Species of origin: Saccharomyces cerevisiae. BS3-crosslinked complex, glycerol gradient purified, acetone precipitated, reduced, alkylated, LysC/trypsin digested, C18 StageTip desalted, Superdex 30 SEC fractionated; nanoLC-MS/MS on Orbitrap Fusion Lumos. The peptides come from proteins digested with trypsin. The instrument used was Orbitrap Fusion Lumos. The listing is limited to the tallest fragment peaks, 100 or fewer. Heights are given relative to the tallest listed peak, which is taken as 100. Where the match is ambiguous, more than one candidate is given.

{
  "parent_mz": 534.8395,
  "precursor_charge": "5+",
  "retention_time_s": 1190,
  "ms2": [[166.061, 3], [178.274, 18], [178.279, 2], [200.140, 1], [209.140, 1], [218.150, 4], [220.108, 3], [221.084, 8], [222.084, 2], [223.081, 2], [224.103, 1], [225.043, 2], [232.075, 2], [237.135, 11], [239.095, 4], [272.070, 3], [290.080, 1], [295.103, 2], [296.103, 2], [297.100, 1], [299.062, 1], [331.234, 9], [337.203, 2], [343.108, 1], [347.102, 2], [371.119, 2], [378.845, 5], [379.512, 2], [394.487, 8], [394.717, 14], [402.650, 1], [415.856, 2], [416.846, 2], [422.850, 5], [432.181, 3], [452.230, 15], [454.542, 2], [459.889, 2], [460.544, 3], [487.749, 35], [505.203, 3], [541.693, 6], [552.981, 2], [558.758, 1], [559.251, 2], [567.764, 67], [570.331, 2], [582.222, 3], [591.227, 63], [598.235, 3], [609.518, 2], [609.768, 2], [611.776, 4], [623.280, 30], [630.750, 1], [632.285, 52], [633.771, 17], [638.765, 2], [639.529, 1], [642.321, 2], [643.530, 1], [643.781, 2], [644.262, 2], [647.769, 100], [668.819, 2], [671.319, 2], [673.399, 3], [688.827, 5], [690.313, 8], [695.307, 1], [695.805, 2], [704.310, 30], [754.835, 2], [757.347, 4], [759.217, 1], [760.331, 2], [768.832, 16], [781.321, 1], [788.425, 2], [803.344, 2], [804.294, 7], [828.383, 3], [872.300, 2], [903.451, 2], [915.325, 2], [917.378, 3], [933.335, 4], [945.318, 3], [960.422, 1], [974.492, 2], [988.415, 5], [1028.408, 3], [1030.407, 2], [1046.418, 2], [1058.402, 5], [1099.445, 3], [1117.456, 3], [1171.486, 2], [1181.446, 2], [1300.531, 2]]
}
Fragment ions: 200.14 = y2-18; 209.14 = a2; 218.15 = y2; 232.08 = internal C[Carbamidomethyl]A; 237.14 = b2; 272.07 = internal EC[Carbamidomethyl]-18; 290.08 = internal EC[Carbamidomethyl]; 331.23 = y3; 337.20 = y6(2+); 347.10 = internal C[Carbamidomethyl]AD; 378.85 = y10(3+); 394.49 = b9(3+); 394.72 = y7(2+); 432.18 = b10(3+); 452.23 = y8(2+); 487.75 = y9(2+); 505.20 = b7(2+); 558.76 = y10-18(2+); 559.25 = y10-17(2+); 567.76 = y10(2+); 582.22 = b9-18(2+); 591.23 = b9(2+); 623.28 = y11-18(2+); 632.29 = y11(2+); 638.77 = b10-18(2+); 647.77 = b10(2+); 673.40 = y6; 688.83 = y12(2+); 695.31 = b11-18(2+); 695.81 = b11-18(2+) isotope; 704.31 = b11(2+); 768.83 = b12(2+); 788.43 = y7; 903.45 = y8; 974.49 = y9; 1181.45 = b9
Candidate peptides:
1. VHK[Carboxymethyl]EC[Carbamidomethyl]C[Carbamidomethyl]HGDLLEC[Carbamidomethyl]ADDRADLAK - 0.70
Observed mass: 2669.161 Da